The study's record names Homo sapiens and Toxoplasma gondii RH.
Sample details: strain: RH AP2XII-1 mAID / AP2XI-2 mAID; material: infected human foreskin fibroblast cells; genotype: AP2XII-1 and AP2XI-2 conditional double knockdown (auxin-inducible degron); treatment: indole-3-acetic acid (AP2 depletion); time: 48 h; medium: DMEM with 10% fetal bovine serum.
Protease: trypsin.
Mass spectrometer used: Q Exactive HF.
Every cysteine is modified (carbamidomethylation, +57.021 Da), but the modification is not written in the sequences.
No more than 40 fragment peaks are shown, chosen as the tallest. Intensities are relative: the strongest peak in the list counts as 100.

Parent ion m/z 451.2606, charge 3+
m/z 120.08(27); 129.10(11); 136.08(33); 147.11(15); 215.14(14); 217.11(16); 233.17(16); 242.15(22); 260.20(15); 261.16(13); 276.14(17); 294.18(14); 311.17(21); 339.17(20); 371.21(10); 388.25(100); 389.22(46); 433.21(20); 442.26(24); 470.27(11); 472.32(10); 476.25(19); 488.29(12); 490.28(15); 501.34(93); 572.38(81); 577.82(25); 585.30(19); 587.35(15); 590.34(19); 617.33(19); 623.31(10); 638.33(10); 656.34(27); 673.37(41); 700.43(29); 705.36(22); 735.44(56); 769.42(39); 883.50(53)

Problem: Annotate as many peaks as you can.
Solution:
147.11	y1
260.20	y2
388.25	y4
501.34	y5
572.38	y6
735.44	y7
261.16	b2
389.22	b3
488.29	b4
617.33	b5
129.10	y1-H2O
371.21	b3-H2O
470.27	b4-H2O
233.17	a2
242.15	internal ALG
276.14	internal FQ
120.08	immonium F
136.08	immonium Y

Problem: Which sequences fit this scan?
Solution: LFQVEYALGAIK
Match probability: 99%

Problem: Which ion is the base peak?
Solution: The annotation at m/z 388.25 is y4, which stands for the last 4 residues (GAIK), charge 1+.

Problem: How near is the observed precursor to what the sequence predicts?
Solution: The computed m/z is 451.2589; the error is therefore +3.9 ppm.

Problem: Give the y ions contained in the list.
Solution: y1, y2, y4, y5, y6 and y7.

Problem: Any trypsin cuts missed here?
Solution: None were missed.